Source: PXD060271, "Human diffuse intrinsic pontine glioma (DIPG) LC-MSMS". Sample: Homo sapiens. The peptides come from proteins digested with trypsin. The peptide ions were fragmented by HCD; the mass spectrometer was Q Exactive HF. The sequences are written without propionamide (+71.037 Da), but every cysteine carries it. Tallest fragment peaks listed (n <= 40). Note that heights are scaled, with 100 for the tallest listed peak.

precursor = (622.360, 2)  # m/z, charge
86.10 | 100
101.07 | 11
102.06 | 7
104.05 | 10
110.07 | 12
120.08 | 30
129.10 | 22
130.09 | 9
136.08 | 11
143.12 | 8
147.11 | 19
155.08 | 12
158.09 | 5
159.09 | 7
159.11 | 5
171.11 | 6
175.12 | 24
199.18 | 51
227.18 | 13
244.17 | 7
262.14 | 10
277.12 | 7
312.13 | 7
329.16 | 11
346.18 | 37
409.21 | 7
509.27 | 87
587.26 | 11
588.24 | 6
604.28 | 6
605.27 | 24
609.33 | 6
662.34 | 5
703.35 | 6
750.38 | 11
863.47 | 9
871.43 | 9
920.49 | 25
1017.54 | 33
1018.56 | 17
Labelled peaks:
y1 +K 147.11
y2 +D 262.14
y3 +F 409.21
y6 +NNL 750.38
y7 +L 863.47
y8 +G 920.49
y9 +P 1017.54
y9++ 509.27
b2 +LI 227.18
y1-H2O 129.10
y1-NH3 130.09
a2 199.18
int. GL-CO 143.12
int. PG 155.08
int. GL 171.11
int. PGLNNL 609.33
imm L/I 86.10
imm F 120.08
Candidates: {"LIPGLNNLFDK": 0.99}
Mods: none | Chemical formula: C58H94N14O16 | Matched intensity: 65% | Bond coverage: 7 of 10 | Taxon: Homo sapiens | Residues whose order the peaks leave open: N6-L8